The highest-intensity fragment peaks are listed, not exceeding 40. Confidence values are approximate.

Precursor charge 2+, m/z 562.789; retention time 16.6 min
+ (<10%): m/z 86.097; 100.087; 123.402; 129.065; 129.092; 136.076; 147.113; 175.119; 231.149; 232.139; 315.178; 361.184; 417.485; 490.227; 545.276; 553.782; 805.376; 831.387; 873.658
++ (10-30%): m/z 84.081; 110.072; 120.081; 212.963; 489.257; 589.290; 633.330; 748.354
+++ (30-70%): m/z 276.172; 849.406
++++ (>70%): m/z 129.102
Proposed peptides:
1. FKTDSSINGR, 0.99
Modifications: none
Formula: C47H77N15O17
Theoretical neutral mass: 1123.5622 Da
Share of listed intensity explained: 51%
Cleavages seen: 6 of 9
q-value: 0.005
Protein match: Cubilin (CUBN, F1MKV7)
Location: 1485-1494
Species: Bos taurus
Residues whose order the peaks leave open: S5-N8
What each peak is: 175.119 (y1), 232.139 (y2), 633.330 (y6), 748.354 (y7), 849.406 (y8), 489.257 (y9^2), 276.172 (b2), 831.387 (y8-18), 553.782 (parent-18^2), 84.081 (K-17 immonium), 86.097 (L/I immonium), 120.081 (F immonium)

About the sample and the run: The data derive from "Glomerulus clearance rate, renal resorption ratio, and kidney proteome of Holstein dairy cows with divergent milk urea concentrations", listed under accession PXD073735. The sample was prepared from Bos taurus. The sample: strain: German Holstein; material: kidney cortex and medulla; medium: total mixed ration, 15% crude protein. Cleavage enzyme: trypsin. Acquisition was done on Q Exactive HF.